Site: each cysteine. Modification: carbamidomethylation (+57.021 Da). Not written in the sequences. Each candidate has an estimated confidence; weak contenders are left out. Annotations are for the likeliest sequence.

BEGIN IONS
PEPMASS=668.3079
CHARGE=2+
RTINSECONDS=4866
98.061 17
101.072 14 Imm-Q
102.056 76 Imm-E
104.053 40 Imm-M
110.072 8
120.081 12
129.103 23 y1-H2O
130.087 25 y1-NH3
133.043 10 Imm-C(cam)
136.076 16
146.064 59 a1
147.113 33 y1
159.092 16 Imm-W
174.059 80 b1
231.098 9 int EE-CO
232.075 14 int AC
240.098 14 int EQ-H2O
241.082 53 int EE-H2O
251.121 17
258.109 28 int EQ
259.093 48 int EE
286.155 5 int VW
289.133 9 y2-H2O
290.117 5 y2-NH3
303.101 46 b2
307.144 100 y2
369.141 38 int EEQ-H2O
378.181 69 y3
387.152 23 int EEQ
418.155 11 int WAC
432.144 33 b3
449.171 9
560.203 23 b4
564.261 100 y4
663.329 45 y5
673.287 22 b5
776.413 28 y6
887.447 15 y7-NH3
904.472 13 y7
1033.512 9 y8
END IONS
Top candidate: (+42.01)-MEEQLVWACK
Estimated probability: 0.99
PTMs: acetylation on the N-terminus | Elemental formula: C58H90N14O18S2 | Calculated mass: 1334.5999 Da | Share of listed intensity explained: 94% | Bonds covered: 9 of 9 | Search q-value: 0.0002 | Observed mass: 1334.601 Da | Order taken from the database: none

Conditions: Digestion was done with trypsin. Which instrument? Q Exactive.